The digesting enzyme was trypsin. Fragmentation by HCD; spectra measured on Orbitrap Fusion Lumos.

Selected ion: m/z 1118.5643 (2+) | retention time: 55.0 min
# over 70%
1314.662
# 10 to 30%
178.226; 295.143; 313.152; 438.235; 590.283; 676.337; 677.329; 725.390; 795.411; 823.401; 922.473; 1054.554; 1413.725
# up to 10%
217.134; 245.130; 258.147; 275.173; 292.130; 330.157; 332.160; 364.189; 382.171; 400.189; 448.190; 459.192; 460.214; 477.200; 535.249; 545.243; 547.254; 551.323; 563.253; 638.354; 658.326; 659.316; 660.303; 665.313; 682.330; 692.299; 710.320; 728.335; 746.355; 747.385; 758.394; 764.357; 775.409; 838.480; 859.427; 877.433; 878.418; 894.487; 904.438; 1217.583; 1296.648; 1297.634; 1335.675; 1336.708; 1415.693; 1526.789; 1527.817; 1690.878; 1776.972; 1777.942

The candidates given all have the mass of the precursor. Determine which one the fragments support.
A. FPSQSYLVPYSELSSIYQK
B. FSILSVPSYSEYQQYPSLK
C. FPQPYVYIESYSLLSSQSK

Select A (FPSQSYLVPYSELSSIYQK). Matched b and y ions stand at 18 for A, 0 for B and 1 for C.

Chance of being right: 0.99
Assigned peaks: a2 (217.134), b2 (245.130), y2-NH3 (258.147), y2 (275.173), YQ internal (292.130), PSQ-H2O internal (295.143), PSQ internal (313.152), b3 (332.160), SYL internal (364.189), y3 (438.235), b4 (460.214), PYSE internal (477.200), b5 (547.254), y4 (551.323), PYSEL internal (590.283), y5 (638.354), PSQSYL internal (676.337), b6-H2O (692.299), b6 (710.320), y6 (725.390), a7 (795.411), b7 (823.401), y7 (838.480), b8 (922.473), y9 (1054.554), y10 (1217.583), y11-H2O (1296.648), y11-NH3 (1297.634), y11 (1314.662), y12 (1413.725), y13 (1526.789)